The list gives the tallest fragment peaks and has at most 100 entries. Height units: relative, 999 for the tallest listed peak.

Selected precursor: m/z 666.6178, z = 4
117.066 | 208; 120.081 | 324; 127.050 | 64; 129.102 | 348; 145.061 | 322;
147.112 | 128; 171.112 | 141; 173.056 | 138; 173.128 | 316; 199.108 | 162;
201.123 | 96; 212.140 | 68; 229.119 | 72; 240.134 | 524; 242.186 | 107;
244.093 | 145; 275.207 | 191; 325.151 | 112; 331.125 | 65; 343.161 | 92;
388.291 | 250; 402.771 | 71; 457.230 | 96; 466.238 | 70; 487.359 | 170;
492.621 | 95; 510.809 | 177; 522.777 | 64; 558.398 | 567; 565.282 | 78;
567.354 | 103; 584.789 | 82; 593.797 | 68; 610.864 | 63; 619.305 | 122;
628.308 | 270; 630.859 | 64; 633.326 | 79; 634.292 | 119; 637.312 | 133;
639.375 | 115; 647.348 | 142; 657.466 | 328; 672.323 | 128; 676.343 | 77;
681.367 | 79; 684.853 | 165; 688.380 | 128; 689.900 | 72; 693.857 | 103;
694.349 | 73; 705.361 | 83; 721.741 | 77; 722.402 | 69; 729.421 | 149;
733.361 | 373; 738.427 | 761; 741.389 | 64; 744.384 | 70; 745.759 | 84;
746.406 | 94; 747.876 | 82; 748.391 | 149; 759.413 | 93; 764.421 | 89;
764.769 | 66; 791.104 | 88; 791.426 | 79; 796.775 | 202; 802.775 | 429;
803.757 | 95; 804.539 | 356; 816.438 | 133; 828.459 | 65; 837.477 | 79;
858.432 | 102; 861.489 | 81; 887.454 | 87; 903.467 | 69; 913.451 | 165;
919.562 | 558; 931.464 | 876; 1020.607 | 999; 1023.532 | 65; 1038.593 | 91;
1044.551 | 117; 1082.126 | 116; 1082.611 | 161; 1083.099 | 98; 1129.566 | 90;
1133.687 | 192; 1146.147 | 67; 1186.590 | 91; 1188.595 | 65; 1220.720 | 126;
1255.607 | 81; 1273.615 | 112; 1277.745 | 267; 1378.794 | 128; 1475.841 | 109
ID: GSLN[Deamidated]GASFRVPTPTGSLTDFVAVLKK (probable)
Mods: deamidation on N4 | Formula: C120H195N31O37 | Theoretical neutral mass: 2662.4330 Da | Error: +3.4 ppm | Matched intensity: 63% | Cleavages seen: 20 of 25 | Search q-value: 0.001 | Protein: Glyceraldehyde-3-phosphate dehydrogenase (Amuc_1417, B2UKW7) | Taxon: Akkermansia muciniphila | Observed mass: 2662.442 Da | Stretches of unproven order: G1-S2, G5-A6, F8-V10, P11-T12
Peaks accounted for:
| m/z | ion |
|---|---|
| 1020.607 | y(9)+ |
| 738.427 | y(14)++ |
| 558.398 | y(5)+ |
| 919.562 | y(8)+ |
| 240.134 | b(3)-H2O+ |
| 802.775 | y(23)+++ |
| 804.539 | y(7)+ |
| 129.102 | y(1)-H2O+ |
| 657.466 | y(6)+ |
| 120.081 | F immonium |
| 145.061 | b(2)+ |
| 173.128 | int SL-CO |
| 1277.745 | y(12)+ |
| 388.291 | y(3)+ |
| 117.066 | a(2)+ |
| 1133.687 | y(10)+ |
| 275.207 | y(2)+ |
| 510.809 | y(9)++ |
| 487.359 | y(4)+ |
| 684.853 | b(14)-H2O++ |
| 199.108 | int PT |
| 729.421 | y(14)-H2O++ |
| 244.093 | int N[Deamidated]GA |
| 171.112 | int VA |
| 173.056 | int N[Deamidated]G |
| 147.112 | y(1)+ |
| 1378.794 | y(13)+ |
| 1220.720 | y(11)+ |
| 639.375 | y(12)++ |
| 1475.841 | y(14)+ |
| 242.186 | int LK |
| 567.354 | y(10)++ |
| 693.857 | b(14)++ |
| 201.123 | int SL |
| 492.621 | y(14)+++ |
| 343.161 | int PTGS |
| 1038.593 | y(19)++ |
| 1129.566 | b(23)-H2O++ |
| 764.421 | y(22)+++ |
| 837.477 | y(16)++ |
| 721.741 | y(20)+++ |
| 689.900 | y(13)++ |
| 229.119 | int LN[Deamidated] |
| 402.771 | y(7)++ |
| 1146.147 | y(22)++ |
| 1188.595 | b(12)+ |
| 331.125 | int N[Deamidated]GAS |
| 630.859 | y(12)-NH3++ |
| 127.050 | b(2)-H2O+ |
| 610.864 | y(11)++ |

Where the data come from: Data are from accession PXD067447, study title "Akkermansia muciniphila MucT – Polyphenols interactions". Sample organism: Akkermansia muciniphila ATCC BAA-835. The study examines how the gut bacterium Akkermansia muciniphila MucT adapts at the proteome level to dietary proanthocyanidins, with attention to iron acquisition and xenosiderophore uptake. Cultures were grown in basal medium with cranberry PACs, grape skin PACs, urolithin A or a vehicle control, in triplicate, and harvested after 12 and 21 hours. Recorded for this sample: strain: MucT (ATCC BAA-835); material: cells; medium: basal medium; treatment: vehicle control; time: 21 h. Digestion of the proteins employed trypsin. Note that the data were acquired on Orbitrap Exploris 480 with HCD fragmentation.